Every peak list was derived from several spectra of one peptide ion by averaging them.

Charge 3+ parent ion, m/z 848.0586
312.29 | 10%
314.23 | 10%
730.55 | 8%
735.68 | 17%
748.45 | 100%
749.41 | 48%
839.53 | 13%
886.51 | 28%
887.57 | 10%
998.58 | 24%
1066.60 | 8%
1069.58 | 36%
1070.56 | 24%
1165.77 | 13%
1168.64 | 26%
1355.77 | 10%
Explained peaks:
748.45	y(6)
998.58	y(8) +LH
1069.58	y(9) +A
1168.64	y(10) +V
735.68	y(13)++ +N[+0.9840]SV
1165.77	y(21)++
312.29	b(3) +LVV
314.23	b(6)++ +DEA
749.41	y(6) iso1
1070.56	y(9) iso1
Proposed sequence: LVVDEATN[+0.9840]DDN[+0.9840]SVVALHPDTMER (0.90)
Matched intensity: 80%
Bonds covered: 8 of 22

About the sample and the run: Sample from Zea mays. Fragmentation was done with HCD. Fragment tolerance: 0.5 m/z.